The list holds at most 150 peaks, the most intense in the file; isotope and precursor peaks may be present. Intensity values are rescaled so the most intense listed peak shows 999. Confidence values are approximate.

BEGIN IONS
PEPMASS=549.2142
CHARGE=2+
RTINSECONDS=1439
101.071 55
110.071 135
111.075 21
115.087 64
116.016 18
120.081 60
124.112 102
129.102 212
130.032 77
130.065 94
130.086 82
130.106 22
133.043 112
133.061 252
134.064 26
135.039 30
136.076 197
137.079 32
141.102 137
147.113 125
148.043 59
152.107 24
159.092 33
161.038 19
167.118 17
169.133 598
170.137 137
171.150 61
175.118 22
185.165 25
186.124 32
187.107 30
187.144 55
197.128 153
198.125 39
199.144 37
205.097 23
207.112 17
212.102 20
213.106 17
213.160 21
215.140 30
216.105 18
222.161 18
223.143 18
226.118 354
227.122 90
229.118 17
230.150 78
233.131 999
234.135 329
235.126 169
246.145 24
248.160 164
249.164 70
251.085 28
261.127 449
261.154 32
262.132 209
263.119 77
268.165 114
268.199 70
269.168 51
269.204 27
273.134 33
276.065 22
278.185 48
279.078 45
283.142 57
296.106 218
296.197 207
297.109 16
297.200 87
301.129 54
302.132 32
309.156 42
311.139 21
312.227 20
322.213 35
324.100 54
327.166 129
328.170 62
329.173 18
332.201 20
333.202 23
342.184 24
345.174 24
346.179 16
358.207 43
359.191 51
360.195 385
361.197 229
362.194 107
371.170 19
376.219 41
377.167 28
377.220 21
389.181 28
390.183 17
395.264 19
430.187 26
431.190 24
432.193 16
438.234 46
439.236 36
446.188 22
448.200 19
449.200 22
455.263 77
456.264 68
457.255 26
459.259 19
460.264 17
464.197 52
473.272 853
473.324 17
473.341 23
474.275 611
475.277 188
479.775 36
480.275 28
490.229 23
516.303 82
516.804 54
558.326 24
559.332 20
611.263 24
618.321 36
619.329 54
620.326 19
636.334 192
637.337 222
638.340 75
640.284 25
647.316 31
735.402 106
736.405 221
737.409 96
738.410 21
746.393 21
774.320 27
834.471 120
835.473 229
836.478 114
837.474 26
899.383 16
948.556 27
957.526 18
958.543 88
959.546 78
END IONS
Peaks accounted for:
147.11 → y1
377.17 → y3
464.20 → y4
611.26 → y5
774.32 → y6
324.10 → b2
129.10 → y1-H2O
130.09 → y1-NH3
446.19 → y4-H2O
133.04 → a1
296.11 → a2
120.08 → F immonium
136.08 → Y immonium
137.08 → Y immonium 13C
297.11 → a2 13C
Top hit: C[+57.0215]YYFSN[+0.9840]DK, about even

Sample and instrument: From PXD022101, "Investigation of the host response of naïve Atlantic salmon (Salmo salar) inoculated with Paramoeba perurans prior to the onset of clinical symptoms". Taxon: Salmo salar. Sample conditions: material: blood serum. Proteins were digested with trypsin. The instrument in this experiment was Q Exactive; ions were fragmented by HCD.